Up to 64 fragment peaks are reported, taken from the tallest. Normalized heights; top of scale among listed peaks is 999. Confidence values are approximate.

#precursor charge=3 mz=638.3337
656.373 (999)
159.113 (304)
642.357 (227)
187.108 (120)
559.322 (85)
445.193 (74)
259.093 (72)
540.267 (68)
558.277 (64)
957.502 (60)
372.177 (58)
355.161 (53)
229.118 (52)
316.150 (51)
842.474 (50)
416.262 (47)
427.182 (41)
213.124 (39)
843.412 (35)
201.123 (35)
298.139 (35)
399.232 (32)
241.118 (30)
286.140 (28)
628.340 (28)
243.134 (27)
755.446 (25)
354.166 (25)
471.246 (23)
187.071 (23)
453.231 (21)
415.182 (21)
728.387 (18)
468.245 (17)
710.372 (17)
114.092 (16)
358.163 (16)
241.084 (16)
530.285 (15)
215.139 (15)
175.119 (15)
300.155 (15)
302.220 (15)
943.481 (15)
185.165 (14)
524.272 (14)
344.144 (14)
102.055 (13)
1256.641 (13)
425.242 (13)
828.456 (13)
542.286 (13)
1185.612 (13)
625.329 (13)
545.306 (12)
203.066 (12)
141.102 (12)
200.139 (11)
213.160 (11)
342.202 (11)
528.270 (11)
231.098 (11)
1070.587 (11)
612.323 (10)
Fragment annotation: 102.055 (imm(E)), 159.113 (a2+), 185.165 (internal LV-CO), 187.071 (internal AD), 187.108 (b2+), 201.123 (internal VE-CO), 203.066 (internal DS), 213.124 (internal PE[+14.0157]-CO), 213.160 (internal LV), 215.139 (internal EL-CO), 229.118 (internal VE), 231.098 (internal EE-CO), 241.084 (internal EE-H2O), 241.118 (internal PE[+14.0157]), 243.134 (internal EL), 259.093 (internal EE), 286.140 (internal VAD), 298.139 (b3-H2O+), 300.155 (internal ADL), 302.220 (y2+), 316.150 (b3+), 342.202 (internal ELV), 344.144 (internal DLD), 354.166 (internal EEL-H2O), 355.161 (internal PE[+14.0157]N), 358.163 (internal VEE), 372.177 (internal EEL), 399.232 (y3-NH3+), 415.182 (internal ADLD), 416.262 (y3+), 427.182 (b4-H2O+), 445.193 (b4+), 468.245 (internal PE[+14.0157]NI), 471.246 (internal VEEL), 530.285 (a5+), 540.267 (b5-H2O+), 558.277 (b5+), 559.322 (y4+), 656.373 (y5+), 710.372 (b7-H2O+), 728.387 (b7+), 755.446 (y6+), 842.474 (y7+), 843.412 (b8+), 957.502 (y8+), 1070.587 (y9+), 1185.612 (y10+), 1256.641 (y11+)
Candidate peptides:
1. SVEELVADLDSVPE[+14.0157]NIR[+14.0157] | very likely, 85%
2. another sequence or form | long shot, 15%
PTMs: methylation on E14 and methylation on R17 | Elemental formula: C82H137N21O31 | Calculated mass: 1911.9789 Da | Error: +0.2 ppm | Bond coverage: 14 of 16 | Source protein: Superoxide dismutase [Mn] (sodA, P54375) | Protein positions: 53-69 | Taxon: Bacillus subtilis

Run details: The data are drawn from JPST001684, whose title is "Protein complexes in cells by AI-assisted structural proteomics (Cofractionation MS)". Organism(s): Bacillus subtilis subsp. subtilis str. 168. The sample: strain: 168. Protein cleavage by trypsin. Data were collected on Q Exactive.